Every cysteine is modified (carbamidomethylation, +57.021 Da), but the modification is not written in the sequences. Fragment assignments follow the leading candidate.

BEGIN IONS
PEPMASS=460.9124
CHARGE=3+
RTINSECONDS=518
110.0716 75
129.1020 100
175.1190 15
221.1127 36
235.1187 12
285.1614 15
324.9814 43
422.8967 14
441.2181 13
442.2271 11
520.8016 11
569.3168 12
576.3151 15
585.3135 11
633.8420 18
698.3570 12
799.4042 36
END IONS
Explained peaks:
175.1190  y1+ +R
441.2181  y3+ +HE
221.1127  y3++
569.3168  y4+ +K
285.1614  y4++
698.3570  y5+ +E
799.4042  y6+ +T
520.8016  y8++ +KL
585.3135  y9++ +E
633.8420  y10++ +P
422.8967  y10+++
576.3151  y9-H2O++
110.0716  immonium H
Top hit: NPEKLTEKHER
Estimated probability: 0.99
Also possible: none close
Mods: none
Calculated monoisotopic mass: 1379.7157 Da
Matched intensity: 63%
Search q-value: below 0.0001
Protein's organism: Dreissena polymorpha
Precursor neutral mass: 1379.715 Da

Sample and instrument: Organism(s): Dreissena polymorpha. Digested with trypsin. The instrument was Q Exactive.